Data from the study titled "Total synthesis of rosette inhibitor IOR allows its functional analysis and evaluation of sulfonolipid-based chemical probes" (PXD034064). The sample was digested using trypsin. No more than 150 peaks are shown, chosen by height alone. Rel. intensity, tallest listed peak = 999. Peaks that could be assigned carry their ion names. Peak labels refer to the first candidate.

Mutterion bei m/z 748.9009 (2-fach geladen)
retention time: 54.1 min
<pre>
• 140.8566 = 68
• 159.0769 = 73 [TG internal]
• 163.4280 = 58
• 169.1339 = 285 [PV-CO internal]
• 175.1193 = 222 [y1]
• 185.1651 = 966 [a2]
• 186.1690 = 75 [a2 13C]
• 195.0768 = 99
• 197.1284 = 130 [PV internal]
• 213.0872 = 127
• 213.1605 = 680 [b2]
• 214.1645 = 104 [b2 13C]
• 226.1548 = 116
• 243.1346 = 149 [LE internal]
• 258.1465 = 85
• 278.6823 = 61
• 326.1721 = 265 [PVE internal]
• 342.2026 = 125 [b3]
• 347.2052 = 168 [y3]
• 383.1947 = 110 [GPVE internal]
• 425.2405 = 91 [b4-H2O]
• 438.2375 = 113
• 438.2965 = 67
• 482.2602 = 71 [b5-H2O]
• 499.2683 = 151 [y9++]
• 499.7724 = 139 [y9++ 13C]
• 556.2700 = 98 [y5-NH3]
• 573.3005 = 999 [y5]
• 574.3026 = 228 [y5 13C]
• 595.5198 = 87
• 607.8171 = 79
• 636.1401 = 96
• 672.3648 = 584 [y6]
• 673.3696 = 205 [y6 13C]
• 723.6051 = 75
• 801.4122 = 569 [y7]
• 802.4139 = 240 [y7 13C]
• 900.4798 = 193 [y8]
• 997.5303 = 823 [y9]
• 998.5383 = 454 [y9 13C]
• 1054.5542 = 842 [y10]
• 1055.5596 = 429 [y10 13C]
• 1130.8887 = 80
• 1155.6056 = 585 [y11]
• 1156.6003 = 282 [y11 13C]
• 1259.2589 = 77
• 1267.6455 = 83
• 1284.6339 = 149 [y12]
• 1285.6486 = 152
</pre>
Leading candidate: VLETGPVEVPETAR (99%)
Mods: none; Elemental formula: C65H109N17O23; Cleavages seen: 10 of 13; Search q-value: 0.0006; Source protein: RNA helicase (PTSG_06940, F2UF88); Taxon: Salpingoeca rosetta; Precursor neutral mass: 1495.787 Da